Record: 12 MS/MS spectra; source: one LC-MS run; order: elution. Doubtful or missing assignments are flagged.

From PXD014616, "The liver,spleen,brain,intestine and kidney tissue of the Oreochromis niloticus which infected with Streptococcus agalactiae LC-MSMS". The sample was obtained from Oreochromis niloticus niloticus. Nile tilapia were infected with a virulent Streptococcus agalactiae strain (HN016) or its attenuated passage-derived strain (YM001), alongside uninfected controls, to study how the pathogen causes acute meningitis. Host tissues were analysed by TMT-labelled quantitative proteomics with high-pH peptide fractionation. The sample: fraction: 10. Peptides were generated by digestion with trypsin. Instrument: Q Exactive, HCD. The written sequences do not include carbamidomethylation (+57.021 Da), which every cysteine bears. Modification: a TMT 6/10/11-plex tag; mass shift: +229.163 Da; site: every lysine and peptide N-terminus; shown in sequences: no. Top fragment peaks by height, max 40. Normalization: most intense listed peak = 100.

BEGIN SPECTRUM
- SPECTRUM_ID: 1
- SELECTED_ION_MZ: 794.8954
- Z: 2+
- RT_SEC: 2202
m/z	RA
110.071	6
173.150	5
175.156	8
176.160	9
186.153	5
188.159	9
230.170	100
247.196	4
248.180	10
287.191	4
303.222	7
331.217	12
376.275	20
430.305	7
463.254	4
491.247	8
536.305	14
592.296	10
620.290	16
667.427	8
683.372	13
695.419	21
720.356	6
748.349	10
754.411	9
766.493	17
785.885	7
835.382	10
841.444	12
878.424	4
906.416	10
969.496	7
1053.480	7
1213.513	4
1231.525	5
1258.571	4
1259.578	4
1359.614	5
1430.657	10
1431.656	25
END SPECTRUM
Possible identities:
1. TCEQSAFCK, firm
Annotated peaks:
| m/z | ion |
|---|---|
| 376.275 | y1 |
| 536.305 | y2 |
| 683.372 | y3 |
| 754.411 | y4 |
| 841.444 | y5 |
| 969.496 | y6 |
| 1258.571 | y8 |
| 331.217 | b1 |
| 491.247 | b2 |
| 620.290 | b3 |
| 748.349 | b4 |
| 835.382 | b5 |
| 906.416 | b6 |
| 1053.480 | b7 |
| 1213.513 | b8 |
| 303.222 | a1 |
| 463.254 | a2 |
| 592.296 | a3 |
| 720.356 | a4 |
| 878.424 | a6 |
| 785.885 | parent-H2O^2 |
| 230.170 | intact tag |
| 1259.578 | y8 13C |

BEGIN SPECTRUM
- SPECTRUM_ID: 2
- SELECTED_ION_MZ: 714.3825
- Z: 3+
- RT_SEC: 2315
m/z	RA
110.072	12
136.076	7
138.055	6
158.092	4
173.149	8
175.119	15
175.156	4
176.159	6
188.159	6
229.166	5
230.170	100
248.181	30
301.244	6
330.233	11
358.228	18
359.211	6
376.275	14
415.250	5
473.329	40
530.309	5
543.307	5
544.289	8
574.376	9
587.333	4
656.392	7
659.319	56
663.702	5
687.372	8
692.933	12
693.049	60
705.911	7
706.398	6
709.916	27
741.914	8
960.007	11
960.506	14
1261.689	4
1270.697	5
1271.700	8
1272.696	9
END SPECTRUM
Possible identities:
1. QGEDPYNMM[Oxidation]KPK, tentative
2. QGEDPYNM[Oxidation]MKPK, tentative
These differ only in where the modification sits.
Annotated peaks (best match):
| m/z | ion |
|---|---|
| 376.275 | y1 |
| 473.329 | y2 |
| 741.914 | y8^2 |
| 358.228 | b1 |
| 415.250 | b2 |
| 544.289 | b3 |
| 659.319 | b4 |
| 709.916 | y8-CH4SO^2 |
| 330.233 | a1 |
| 693.049 | parent-CH4SO^3 |
| 136.076 | imm. Y |
| 230.170 | intact tag |

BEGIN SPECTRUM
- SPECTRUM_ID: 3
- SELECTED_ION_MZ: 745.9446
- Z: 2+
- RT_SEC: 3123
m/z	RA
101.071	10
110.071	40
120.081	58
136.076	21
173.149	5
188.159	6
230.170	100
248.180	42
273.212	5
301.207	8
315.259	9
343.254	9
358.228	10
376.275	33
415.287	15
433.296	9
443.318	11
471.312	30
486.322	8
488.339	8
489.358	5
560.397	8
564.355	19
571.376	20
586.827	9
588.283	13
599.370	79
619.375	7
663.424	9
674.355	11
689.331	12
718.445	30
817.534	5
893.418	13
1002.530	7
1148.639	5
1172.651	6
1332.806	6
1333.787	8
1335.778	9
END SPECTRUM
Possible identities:
1. LSEDGTVALK, good
Annotated peaks:
| m/z | ion |
|---|---|
| 376.275 | y1 |
| 489.358 | y2 |
| 560.397 | y3 |
| 817.534 | y6 |
| 1148.639 | y9 |
| 343.254 | b1 |
| 674.355 | b4 |
| 1002.530 | b8 |
| 315.259 | a1 |
| 230.170 | intact tag |

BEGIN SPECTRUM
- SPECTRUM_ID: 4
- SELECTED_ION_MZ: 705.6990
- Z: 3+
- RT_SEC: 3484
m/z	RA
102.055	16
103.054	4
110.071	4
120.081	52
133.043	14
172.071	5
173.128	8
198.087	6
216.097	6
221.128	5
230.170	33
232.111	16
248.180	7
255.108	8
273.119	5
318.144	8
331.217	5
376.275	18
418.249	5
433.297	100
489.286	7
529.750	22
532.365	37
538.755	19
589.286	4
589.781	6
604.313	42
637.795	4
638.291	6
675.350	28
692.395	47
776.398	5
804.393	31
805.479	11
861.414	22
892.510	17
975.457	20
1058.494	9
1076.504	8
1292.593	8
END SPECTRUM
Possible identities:
1. TSADAEGNTFSICVGK, firm
Annotated peaks:
| m/z | ion |
|---|---|
| 376.275 | y1 |
| 433.297 | y2 |
| 532.365 | y3 |
| 692.395 | y4 |
| 805.479 | y5 |
| 892.510 | y6 |
| 331.217 | b1 |
| 418.249 | b2 |
| 489.286 | b3 |
| 604.313 | b4 |
| 675.350 | b5 |
| 804.393 | b6 |
| 861.414 | b7 |
| 975.457 | b8 |
| 1076.504 | b9 |
| 1058.494 | b9-H2O |
| 1292.593 | b11-H2O |
| 776.398 | a6 |
| 172.071 | internal GN |
| 198.087 | internal NT-H2O |
| 216.097 | internal NT |
| 255.108 | internal GNT-H2O |
| 273.119 | internal GNT |
| 102.055 | imm. E |
| 120.081 | imm. F |
| 133.043 | imm. C(cam) |
| 230.170 | intact tag |

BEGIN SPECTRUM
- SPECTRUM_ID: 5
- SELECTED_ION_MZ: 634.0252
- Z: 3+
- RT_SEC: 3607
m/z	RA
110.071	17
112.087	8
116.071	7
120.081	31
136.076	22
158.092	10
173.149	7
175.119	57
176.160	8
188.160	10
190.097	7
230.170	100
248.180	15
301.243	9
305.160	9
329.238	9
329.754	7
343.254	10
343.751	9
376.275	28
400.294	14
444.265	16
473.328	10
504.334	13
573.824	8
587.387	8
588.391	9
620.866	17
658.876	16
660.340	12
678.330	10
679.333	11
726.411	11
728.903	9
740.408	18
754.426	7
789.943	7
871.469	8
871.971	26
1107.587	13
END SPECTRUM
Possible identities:
1. VDTDKELGYVFR, firm
Annotated peaks:
| m/z | ion |
|---|---|
| 175.119 | y1 |
| 754.426 | y6 |
| 620.866 | y8^2 |
| 728.903 | y10^2 |
| 329.238 | b1 |
| 444.265 | b2 |
| 660.340 | b4 |
| 573.824 | b6^2 |
| 658.876 | b8^2 |
| 740.408 | b9^2 |
| 789.943 | b10^2 |
| 158.092 | y1-NH3 |
| 305.160 | y2-NH3 |
| 301.243 | a1 |
| 112.087 | imm. R-NH3 |
| 120.081 | imm. F |
| 136.076 | imm. Y |
| 230.170 | intact tag |

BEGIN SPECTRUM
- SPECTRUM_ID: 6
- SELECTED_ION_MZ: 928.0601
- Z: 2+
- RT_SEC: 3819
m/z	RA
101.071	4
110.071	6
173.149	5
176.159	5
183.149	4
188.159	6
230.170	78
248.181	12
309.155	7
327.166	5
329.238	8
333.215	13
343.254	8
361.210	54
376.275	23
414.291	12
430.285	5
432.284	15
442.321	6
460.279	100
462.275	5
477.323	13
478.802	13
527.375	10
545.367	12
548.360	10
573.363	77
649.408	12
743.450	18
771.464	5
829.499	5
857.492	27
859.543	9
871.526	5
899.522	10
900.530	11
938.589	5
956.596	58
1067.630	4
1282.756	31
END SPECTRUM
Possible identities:
1. MVIPTQPPLTATK, firm
Annotated peaks:
| m/z | ion |
|---|---|
| 376.275 | y1 |
| 477.323 | y2 |
| 548.360 | y3 |
| 649.408 | y4 |
| 859.543 | y6 |
| 956.596 | y7 |
| 478.802 | y7^2 |
| 1282.756 | y10 |
| 361.210 | b1 |
| 460.279 | b2 |
| 573.363 | b3 |
| 771.464 | b5 |
| 899.522 | b6 |
| 938.589 | y7-H2O |
| 1067.630 | y8-NH3 |
| 333.215 | a1 |
| 432.284 | a2 |
| 545.367 | a3 |
| 871.526 | a6 |
| 309.155 | internal PTQ-H2O |
| 327.166 | internal PTQ |
| 101.071 | imm. Q |
| 230.170 | intact tag |
| 900.530 | b6 13C |

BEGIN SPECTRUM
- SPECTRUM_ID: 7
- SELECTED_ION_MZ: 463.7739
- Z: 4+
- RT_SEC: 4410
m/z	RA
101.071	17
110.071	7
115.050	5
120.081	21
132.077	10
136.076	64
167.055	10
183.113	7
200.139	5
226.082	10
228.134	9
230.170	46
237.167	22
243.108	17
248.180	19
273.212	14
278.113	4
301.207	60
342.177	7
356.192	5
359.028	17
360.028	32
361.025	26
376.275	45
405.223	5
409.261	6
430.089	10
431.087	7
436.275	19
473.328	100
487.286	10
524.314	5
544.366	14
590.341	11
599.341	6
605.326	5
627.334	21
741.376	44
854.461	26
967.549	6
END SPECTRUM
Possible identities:
1. AYYNLLNQVAPK, firm
Annotated peaks:
| m/z | ion |
|---|---|
| 376.275 | y1 |
| 473.328 | y2 |
| 237.167 | y2^2 |
| 544.366 | y3 |
| 301.207 | b1 |
| 627.334 | b3 |
| 741.376 | b4 |
| 854.461 | b5 |
| 967.549 | b6 |
| 273.212 | a1 |
| 436.275 | a2 |
| 599.341 | a3 |
| 200.139 | internal NL-CO |
| 228.134 | internal NL |
| 243.108 | internal NQ |
| 278.113 | internal YN |
| 342.177 | internal NQV |
| 356.192 | internal LNQ |
| 101.071 | imm. Q |
| 136.076 | imm. Y |
| 230.170 | intact tag |

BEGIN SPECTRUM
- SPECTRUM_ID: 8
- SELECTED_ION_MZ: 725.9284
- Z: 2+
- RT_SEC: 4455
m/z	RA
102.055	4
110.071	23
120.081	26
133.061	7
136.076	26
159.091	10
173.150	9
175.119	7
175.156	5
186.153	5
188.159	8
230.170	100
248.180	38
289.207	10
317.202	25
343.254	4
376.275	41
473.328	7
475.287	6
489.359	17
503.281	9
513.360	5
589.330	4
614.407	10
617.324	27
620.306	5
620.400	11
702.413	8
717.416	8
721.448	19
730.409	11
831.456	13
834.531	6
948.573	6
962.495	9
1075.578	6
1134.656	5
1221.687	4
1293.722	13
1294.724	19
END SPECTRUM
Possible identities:
1. SWNITMLK, firm
Annotated peaks:
| m/z | ion |
|---|---|
| 376.275 | y1 |
| 489.359 | y2 |
| 620.400 | y3 |
| 721.448 | y4 |
| 834.531 | y5 |
| 948.573 | y6 |
| 1134.656 | y7 |
| 317.202 | b1 |
| 503.281 | b2 |
| 617.324 | b3 |
| 730.409 | b4 |
| 831.456 | b5 |
| 962.495 | b6 |
| 1075.578 | b7 |
| 289.207 | a1 |
| 475.287 | a2 |
| 589.330 | a3 |
| 702.413 | a4 |
| 717.416 | parent-NH3^2 |
| 159.091 | imm. W |
| 230.170 | intact tag |

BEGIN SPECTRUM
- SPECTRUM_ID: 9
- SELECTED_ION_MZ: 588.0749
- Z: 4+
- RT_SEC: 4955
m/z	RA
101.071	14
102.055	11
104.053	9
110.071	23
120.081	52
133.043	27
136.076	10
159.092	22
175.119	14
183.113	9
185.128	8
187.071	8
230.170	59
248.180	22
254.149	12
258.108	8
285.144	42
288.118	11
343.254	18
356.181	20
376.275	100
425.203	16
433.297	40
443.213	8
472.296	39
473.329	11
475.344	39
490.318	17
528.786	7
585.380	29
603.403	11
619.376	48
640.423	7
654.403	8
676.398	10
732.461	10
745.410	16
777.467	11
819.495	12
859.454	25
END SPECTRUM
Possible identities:
1. LEICNLTADALESSQVK, firm
Annotated peaks:
| m/z | ion |
|---|---|
| 376.275 | y1 |
| 475.344 | y2 |
| 603.403 | y3 |
| 777.467 | y5 |
| 343.254 | b1 |
| 472.296 | b2 |
| 585.380 | b3 |
| 745.410 | b4 |
| 859.454 | b5 |
| 258.108 | internal ADA |
| 288.118 | internal TAD |
| 101.071 | imm. Q |
| 102.055 | imm. E |
| 133.043 | imm. C(cam) |
| 230.170 | intact tag |

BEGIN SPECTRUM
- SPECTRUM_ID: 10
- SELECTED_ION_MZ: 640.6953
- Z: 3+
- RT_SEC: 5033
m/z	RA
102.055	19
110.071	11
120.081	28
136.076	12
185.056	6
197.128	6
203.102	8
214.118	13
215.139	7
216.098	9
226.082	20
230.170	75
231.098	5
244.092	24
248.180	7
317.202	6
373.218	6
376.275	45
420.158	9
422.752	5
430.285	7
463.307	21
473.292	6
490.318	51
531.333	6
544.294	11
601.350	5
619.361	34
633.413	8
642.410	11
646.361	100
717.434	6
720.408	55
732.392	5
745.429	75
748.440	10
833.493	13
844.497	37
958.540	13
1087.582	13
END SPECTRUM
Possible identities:
1. SLTDVVNELTENK, firm
Annotated peaks:
| m/z | ion |
|---|---|
| 376.275 | y1 |
| 490.318 | y2 |
| 619.361 | y3 |
| 720.408 | y4 |
| 833.493 | y5 |
| 317.202 | b1 |
| 430.285 | b2 |
| 531.333 | b3 |
| 646.361 | b4 |
| 745.429 | b5 |
| 844.497 | b6 |
| 958.540 | b7 |
| 1087.582 | b8 |
| 473.292 | y2-NH3 |
| 601.350 | y3-H2O |
| 717.434 | a5 |
| 197.128 | internal LT-H2O |
| 203.102 | internal TE-CO |
| 214.118 | internal VN |
| 215.139 | internal LT |
| 216.098 | internal NE-CO |
| 226.082 | internal NE-H2O |
| 231.098 | internal TE |
| 244.092 | internal NE |
| 102.055 | imm. E |
| 230.170 | intact tag |

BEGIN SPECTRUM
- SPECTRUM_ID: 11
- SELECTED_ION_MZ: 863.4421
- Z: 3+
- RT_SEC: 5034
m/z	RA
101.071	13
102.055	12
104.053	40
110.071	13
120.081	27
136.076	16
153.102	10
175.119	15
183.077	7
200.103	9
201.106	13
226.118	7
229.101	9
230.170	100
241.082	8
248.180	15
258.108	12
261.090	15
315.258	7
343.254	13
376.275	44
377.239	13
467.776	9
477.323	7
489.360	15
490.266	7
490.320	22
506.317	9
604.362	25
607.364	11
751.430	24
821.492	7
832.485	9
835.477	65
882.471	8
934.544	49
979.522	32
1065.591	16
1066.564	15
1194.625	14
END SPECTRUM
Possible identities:
1. LYTLDVMEAQESPMFNNK, firm
Annotated peaks:
| m/z | ion |
|---|---|
| 376.275 | y1 |
| 490.320 | y2 |
| 604.362 | y3 |
| 751.430 | y4 |
| 882.471 | y5 |
| 979.522 | y6 |
| 490.266 | y6^2 |
| 1066.564 | y7 |
| 343.254 | b1 |
| 506.317 | b2 |
| 607.364 | b3 |
| 835.477 | b5 |
| 934.544 | b6 |
| 1065.591 | b7 |
| 1194.625 | b8 |
| 315.258 | a1 |
| 200.103 | internal AQ |
| 201.106 | internal PM-CO |
| 229.101 | internal PM |
| 258.108 | internal QE |
| 261.090 | internal ME |
| 101.071 | imm. Q |
| 102.055 | imm. E |
| 104.053 | imm. M |
| 120.081 | imm. F |
| 136.076 | imm. Y |
| 230.170 | intact tag |

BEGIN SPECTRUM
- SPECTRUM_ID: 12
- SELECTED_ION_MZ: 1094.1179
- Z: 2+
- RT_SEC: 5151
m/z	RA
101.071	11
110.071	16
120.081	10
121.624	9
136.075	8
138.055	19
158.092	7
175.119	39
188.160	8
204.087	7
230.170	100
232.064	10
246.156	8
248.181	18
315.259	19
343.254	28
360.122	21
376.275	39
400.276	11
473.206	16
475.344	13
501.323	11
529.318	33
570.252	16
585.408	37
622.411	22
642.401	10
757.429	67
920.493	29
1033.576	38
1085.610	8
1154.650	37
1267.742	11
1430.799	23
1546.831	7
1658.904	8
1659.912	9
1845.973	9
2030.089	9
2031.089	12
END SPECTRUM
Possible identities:
1. LGELDYLPTQQDILLAR, firm
Annotated peaks:
| m/z | ion |
|---|---|
| 175.119 | y1 |
| 246.156 | y2 |
| 585.408 | y5 |
| 1154.650 | y10 |
| 1267.742 | y11 |
| 1430.799 | y12 |
| 1658.904 | y14 |
| 343.254 | b1 |
| 400.276 | b2 |
| 529.318 | b3 |
| 642.401 | b4 |
| 757.429 | b5 |
| 920.493 | b6 |
| 1033.576 | b7 |
| 158.092 | y1-NH3 |
| 315.259 | a1 |
| 501.323 | a3 |
| 1085.610 | parent-NH3^2 |
| 570.252 | internal PTQQD |
| 101.071 | imm. Q |
| 136.075 | imm. Y |
| 230.170 | intact tag |
| 1659.912 | y14 13C |